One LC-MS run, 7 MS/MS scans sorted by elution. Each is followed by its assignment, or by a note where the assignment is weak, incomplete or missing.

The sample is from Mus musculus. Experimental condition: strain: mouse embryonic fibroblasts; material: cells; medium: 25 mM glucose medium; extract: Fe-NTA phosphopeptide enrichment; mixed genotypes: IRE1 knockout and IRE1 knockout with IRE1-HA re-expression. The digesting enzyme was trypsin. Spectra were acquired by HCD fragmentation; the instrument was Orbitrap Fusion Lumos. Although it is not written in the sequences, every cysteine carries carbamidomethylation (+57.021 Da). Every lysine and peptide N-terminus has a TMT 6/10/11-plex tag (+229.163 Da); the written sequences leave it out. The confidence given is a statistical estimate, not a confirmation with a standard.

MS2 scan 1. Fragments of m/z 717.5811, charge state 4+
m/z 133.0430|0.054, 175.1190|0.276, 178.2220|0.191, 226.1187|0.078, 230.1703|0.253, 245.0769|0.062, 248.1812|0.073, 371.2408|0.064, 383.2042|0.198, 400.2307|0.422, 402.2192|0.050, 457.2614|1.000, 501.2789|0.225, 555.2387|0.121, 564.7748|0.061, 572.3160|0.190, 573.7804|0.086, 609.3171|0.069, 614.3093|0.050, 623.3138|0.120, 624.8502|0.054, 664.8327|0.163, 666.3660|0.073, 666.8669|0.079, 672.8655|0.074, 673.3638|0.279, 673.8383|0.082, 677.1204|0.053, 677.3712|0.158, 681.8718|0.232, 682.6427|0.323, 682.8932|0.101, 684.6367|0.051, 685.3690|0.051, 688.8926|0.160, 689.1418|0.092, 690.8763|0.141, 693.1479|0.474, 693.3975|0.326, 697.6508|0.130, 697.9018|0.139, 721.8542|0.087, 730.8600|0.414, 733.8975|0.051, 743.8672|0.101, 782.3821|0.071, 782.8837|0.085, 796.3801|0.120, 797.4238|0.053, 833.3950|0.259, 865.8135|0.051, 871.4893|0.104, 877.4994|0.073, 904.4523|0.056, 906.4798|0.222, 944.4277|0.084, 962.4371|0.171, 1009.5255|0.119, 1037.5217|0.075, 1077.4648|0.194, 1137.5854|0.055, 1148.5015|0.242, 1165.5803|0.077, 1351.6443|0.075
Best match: SGT[Phospho]PPRPGSVTNMQADECTATPQR (55%); or S[Phospho]GTPPRPGSVTNMQADECTATPQR (45%)
Source protein: Serine/arginine repetitive matrix protein 2 (Srrm2, Q8BTI8) | Protein positions: 821-844
Fragment annotation (best match): 133.0430 (imm(C(cam))) | 175.1190 (y1) | 226.1187 (int. PQ) | 230.1703 (cleaved tag) | 245.0769 (int. DE) | 383.2042 (y3-NH3) | 400.2307 (y3) | 457.2614 (b3-H3PO4) | 501.2789 (y4) | 555.2387 (b3) | 564.7748 (b9-H2O++) | 572.3160 (y5) | 573.7804 (b9++) | 614.3093 (b10-H2O++) | 623.3138 (b10++) | 624.8502 (b11-H3PO4++) | 664.8327 (b11-H2O++) | 673.3638 (y6) | 673.8383 (b11++) | 681.8718 (b12-H3PO4++) | 721.8542 (b12-H2O++) | 730.8600 (b12++) | 796.3801 (b13++) | 833.3950 (y7) | 904.4523 (b16-H3PO4++) | 944.4277 (y8-H2O) | 962.4371 (y8) | 1077.4648 (y9) | 1148.5015 (y10)

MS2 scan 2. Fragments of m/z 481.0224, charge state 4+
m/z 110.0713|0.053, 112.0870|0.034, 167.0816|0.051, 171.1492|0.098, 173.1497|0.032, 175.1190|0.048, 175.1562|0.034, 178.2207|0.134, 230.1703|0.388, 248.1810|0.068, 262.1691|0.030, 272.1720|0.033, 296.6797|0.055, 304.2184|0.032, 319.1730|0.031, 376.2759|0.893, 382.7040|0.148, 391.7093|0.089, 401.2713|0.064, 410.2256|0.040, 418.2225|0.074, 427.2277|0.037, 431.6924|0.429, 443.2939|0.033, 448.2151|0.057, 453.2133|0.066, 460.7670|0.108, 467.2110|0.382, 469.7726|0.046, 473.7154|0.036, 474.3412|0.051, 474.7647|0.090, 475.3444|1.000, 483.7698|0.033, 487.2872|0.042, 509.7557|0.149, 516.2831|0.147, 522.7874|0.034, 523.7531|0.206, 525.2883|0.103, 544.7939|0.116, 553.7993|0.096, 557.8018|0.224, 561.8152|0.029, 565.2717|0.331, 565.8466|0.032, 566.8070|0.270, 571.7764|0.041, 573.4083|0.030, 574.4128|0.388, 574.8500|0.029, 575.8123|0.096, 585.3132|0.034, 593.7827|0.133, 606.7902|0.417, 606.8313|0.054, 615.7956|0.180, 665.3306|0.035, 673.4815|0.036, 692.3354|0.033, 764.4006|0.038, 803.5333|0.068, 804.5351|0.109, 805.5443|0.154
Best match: HRS[Phospho]GDALTTVVVK (99%)
Modified residues: phosphorylation on S3 | Cleavages seen: 8 of 12 | Source protein: Smad nuclear-interacting protein 1 (Snip1, Q8BIZ6) | Protein positions: 16-28 | Residues whose order the peaks leave open: H1-R2, S3-D5
Fragment annotation: 110.0713 (imm(H)) | 112.0870 (imm(R-NH3)) | 230.1703 (cleaved tag) | 262.1691 (b2++) | 296.6797 (b3-H3PO4++) | 376.2759 (y1) | 382.7040 (b5-H3PO4++) | 418.2225 (b6-H3PO4++) | 431.6924 (b5++) | 467.2110 (b6++) | 474.7647 (b7-H3PO4++) | 475.3444 (y2) | 523.7531 (b7++) | 525.2883 (b8-H3PO4++) | 565.2717 (b8-H2O++) | 574.4128 (y3) | 575.8123 (b9-H3PO4++) | 615.7956 (b9-H2O++) | 665.3306 (b10-H2O++) | 673.4815 (y4) | 764.4006 (b5-H3PO4)

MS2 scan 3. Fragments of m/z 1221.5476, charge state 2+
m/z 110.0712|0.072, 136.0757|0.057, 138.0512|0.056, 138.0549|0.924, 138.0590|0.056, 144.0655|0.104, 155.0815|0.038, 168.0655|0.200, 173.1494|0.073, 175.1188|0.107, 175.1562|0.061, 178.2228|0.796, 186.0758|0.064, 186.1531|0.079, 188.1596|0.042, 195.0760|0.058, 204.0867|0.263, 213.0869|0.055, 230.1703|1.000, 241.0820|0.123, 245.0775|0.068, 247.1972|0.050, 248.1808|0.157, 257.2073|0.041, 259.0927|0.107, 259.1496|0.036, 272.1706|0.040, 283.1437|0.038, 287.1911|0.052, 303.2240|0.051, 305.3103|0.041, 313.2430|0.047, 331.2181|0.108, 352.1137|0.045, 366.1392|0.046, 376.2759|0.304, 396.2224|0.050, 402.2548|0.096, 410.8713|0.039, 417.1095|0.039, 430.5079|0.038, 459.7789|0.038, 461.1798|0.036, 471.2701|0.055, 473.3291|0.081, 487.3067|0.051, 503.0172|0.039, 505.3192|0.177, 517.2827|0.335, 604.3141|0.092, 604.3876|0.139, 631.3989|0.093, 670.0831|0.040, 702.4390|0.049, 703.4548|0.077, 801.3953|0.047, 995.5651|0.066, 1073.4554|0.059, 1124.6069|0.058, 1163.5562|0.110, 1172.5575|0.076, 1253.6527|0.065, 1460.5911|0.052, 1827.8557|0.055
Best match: TADSS[Phospho]SSEDEEEYVVEK (50%); or TADSSS[Phospho]SEDEEEYVVEK (25%); or TADSSSS[Phospho]EDEEEYVVEK (15%)
Source protein: Chromobox protein homolog 5 (Cbx5, Q61686) | Protein positions: 8-24
Fragment annotation (best match): 136.0757 (imm(Y)) | 230.1703 (cleaved tag) | 303.2240 (a1) | 331.2181 (b1) | 376.2759 (y1) | 402.2548 (b2) | 487.3067 (y2-H2O) | 505.3192 (y2) | 517.2827 (b3) | 604.3141 (b4) | 604.3876 (y3) | 703.4548 (y4) | 995.5651 (y6) | 1124.6069 (y7) | 1172.5575 (p-H3PO4++) | 1253.6527 (y8)

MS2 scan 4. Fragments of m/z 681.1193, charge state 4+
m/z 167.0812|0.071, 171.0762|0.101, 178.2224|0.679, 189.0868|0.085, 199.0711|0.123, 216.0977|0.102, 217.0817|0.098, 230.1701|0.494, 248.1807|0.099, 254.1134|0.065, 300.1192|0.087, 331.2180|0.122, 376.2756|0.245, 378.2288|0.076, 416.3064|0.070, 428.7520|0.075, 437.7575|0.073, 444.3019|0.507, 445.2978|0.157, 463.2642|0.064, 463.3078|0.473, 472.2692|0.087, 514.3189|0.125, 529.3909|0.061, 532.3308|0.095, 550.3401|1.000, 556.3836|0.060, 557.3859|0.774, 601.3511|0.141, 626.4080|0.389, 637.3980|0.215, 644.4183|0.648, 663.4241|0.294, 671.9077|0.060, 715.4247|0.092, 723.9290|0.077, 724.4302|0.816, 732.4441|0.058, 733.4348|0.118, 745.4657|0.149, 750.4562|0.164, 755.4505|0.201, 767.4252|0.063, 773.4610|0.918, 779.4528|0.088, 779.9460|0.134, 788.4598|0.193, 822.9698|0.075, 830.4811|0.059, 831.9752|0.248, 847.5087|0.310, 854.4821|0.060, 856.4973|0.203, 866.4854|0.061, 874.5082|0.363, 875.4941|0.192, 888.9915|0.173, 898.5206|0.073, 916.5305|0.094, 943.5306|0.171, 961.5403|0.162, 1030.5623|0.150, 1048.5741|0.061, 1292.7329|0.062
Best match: TLLSETSSQSSKS[Phospho]PSLSSK (98%)
Modified residues: phosphorylation on S13 | Cleavages seen: 15 of 18 | Source protein: Ubiquitin carboxyl-terminal hydrolase 24 (Usp24, B1AY13) | Protein positions: 1126-1144 | Residues whose order the peaks leave open: Q9-K12
Fragment annotation: 171.0762 (int. TS-H2O) | 189.0868 (int. TS) | 199.0711 (int. SE-H2O) | 216.0977 (int. SQ) | 217.0817 (int. SE) | 230.1701 (cleaved tag) | 331.2180 (b1) | 376.2756 (y1) | 416.3064 (a2) | 444.3019 (b2) | 445.2978 (y2-H2O) | 463.3078 (y2) | 529.3909 (a3) | 532.3308 (y3-H2O) | 550.3401 (y3) | 557.3859 (b3) | 626.4080 (b4-H2O) | 637.3980 (y8-H3PO4++) | 644.4183 (b4) | 663.4241 (y4) | 724.4302 (y10-H3PO4++) | 732.4441 (y5-H2O) | 733.4348 (y5-NH3) | 745.4657 (a5) | 750.4562 (y5) | 755.4505 (b5-H2O) | 773.4610 (b5) | 788.4598 (y11-H3PO4++) | 830.4811 (y6-NH3) | 831.9752 (y12-H3PO4++) | 847.5087 (y6) | 854.4821 (b12++) | 856.4973 (b6-H2O) | 874.5082 (b6) | 875.4941 (y13-H3PO4++) | 888.9915 (b13-H3PO4++) | 916.5305 (y7-H3PO4) | 943.5306 (b7-H2O) | 961.5403 (b7) | 1030.5623 (b8-H2O) | 1048.5741 (b8)

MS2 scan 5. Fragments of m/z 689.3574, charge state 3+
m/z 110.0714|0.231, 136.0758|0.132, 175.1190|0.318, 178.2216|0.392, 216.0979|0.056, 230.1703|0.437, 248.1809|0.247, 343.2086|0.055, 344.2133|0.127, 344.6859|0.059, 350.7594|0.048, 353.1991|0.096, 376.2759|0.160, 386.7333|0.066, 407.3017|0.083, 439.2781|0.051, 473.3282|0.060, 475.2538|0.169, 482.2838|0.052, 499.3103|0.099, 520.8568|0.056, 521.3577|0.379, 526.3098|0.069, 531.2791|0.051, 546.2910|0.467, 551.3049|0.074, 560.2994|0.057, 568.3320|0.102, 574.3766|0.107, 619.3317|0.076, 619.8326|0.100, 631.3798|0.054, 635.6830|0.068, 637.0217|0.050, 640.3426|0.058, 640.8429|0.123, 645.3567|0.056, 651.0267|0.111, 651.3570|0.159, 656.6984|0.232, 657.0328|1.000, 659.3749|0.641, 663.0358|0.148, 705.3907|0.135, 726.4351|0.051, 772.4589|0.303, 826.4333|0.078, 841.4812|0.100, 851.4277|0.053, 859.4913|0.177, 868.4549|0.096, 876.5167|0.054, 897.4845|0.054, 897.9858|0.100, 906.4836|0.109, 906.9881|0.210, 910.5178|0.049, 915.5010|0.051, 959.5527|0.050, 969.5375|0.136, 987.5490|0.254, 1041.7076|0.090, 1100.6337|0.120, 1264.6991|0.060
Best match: NMALLSQLYHS[Phospho]PARR (99%)
Modified residues: phosphorylation on S11 | Cleavages seen: 10 of 14 | Source protein: ELAV-like protein 1 (Elavl1, P70372) | Protein positions: 192-206 | Residues whose order the peaks leave open: Y9-S11, P12-R14
Fragment annotation: 110.0714 (imm(H)) | 136.0758 (imm(Y)) | 175.1190 (y1) | 216.0979 (int. SQ) | 230.1703 (cleaved tag) | 344.2133 (b1) | 353.1991 (y6-H3PO4++) | 475.2538 (b2) | 482.2838 (y4-NH3) | 499.3103 (y4) | 531.2791 (y13+++) | 546.2910 (b3) | 568.3320 (y5-H3PO4) | 631.3798 (a4) | 656.6984 (p-H3PO4+++) | 659.3749 (b4) | 705.3907 (y6-H3PO4) | 772.4589 (b5) | 841.4812 (b6-H2O) | 859.4913 (b6) | 868.4549 (y7-H3PO4) | 897.4845 (b14-H3PO4++) | 897.9858 (b14-H3PO4++ 13C) | 959.5527 (a7) | 969.5375 (b7-H2O) | 987.5490 (b7) | 1100.6337 (b8)

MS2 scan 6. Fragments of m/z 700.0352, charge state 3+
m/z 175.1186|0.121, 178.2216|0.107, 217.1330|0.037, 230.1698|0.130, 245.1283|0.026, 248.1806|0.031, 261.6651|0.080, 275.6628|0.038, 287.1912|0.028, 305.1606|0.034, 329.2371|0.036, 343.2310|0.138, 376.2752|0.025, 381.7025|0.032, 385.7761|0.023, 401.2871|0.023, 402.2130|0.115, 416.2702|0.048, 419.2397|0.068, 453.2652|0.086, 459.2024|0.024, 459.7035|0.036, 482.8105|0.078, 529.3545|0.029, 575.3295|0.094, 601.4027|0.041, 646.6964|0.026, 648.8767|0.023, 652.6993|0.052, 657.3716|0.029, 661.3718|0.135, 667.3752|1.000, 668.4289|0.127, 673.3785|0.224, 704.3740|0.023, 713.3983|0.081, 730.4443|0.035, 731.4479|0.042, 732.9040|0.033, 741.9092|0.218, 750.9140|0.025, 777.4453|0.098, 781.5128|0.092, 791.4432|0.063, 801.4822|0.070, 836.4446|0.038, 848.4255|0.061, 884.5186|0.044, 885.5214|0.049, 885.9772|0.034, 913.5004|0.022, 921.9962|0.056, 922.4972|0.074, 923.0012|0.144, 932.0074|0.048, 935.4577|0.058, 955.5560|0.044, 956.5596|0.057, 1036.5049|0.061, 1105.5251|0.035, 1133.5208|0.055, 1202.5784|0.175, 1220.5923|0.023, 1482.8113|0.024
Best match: VSIRLPS[Phospho]TSGSEGVPFR (99%)
Modified residues: phosphorylation on S7 | Cleavages seen: 11 of 16 | Source protein: Ephrin type-A receptor 2 (Epha2, Q03145) | Protein positions: 892-908 | Residues whose order the peaks leave open: L5-S7, G10-S11, G13-V14, P15-F16
Fragment annotation: 175.1186 (y1) | 217.1330 (int. PF-CO) | 230.1698 (cleaved tag) | 245.1283 (int. PF) | 305.1606 (y2-NH3) | 329.2371 (b1) | 343.2310 (b4++) | 402.2130 (y3-NH3) | 416.2702 (b2) | 419.2397 (y3) | 482.8105 (b7-H3PO4++) | 529.3545 (b3) | 575.3295 (y5) | 648.8767 (b11-H3PO4++) | 667.3752 (p-H3PO4+++) | 668.4289 (b4-NH3) | 704.3740 (y6) | 713.3983 (b12-H3PO4++) | 741.9092 (b13-H3PO4++) | 781.5128 (b5-NH3) | 791.4432 (b14-H3PO4++) | 836.4446 (y16-H3PO4++) | 848.4255 (y8) | 913.5004 (b16-H3PO4++) | 935.4577 (y9) | 1036.5049 (y10) | 1105.5251 (y11-H3PO4) | 1202.5784 (y12-H3PO4) | 1482.8113 (b13-H3PO4)

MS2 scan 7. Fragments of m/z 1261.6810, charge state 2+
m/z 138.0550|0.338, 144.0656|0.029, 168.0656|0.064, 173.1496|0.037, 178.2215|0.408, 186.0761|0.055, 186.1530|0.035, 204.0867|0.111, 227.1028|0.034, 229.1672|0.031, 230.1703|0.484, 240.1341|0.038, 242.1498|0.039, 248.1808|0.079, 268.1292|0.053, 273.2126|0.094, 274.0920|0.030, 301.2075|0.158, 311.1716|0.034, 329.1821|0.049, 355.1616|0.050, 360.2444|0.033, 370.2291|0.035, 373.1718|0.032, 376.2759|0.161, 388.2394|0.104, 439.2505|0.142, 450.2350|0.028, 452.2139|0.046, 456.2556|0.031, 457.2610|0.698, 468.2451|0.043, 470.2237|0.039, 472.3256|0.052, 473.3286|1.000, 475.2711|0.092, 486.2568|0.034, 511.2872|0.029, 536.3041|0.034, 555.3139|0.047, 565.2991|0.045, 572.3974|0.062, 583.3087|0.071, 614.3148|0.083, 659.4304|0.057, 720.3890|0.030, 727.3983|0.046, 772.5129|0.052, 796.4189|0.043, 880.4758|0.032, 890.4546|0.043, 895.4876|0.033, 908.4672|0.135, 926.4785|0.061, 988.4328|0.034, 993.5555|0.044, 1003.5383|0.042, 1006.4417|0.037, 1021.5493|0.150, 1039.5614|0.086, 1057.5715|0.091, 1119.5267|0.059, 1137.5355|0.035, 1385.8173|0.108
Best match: ASSPPSS[Phospho]TIPSTSLQLSVPK (40%); or ASSPPS[Phospho]STIPSTSLQLSVPK (40%); or ASS[Phospho]PPSSTIPSTSLQLSVPK (15%)
Source protein: Zinc finger protein 280C (Znf280c, Q6P3Y5) | Protein positions: 530-549
Fragment annotation (best match): 230.1703 (cleaved tag) | 242.1498 (int. LQ) | 273.2126 (a1) | 301.2075 (b1) | 311.1716 (int. SLQ-H2O) | 329.1821 (int. SLQ) | 360.2444 (a2) | 370.2291 (b2-H2O) | 373.1718 (int. PSTS) | 376.2759 (y1) | 388.2394 (b2) | 457.2610 (b3-H2O) | 473.3286 (y2) | 475.2711 (b3) | 486.2568 (int. PSTSL) | 572.3974 (y3) | 614.3148 (int. PSTSLQ) | 659.4304 (y4) | 772.5129 (y5) | 926.4785 (b8-H3PO4) | 1006.4417 (b8-H2O) | 1039.5614 (b9-H3PO4) | 1119.5267 (b9-H2O) | 1137.5355 (b9) | 1385.8173 (y11)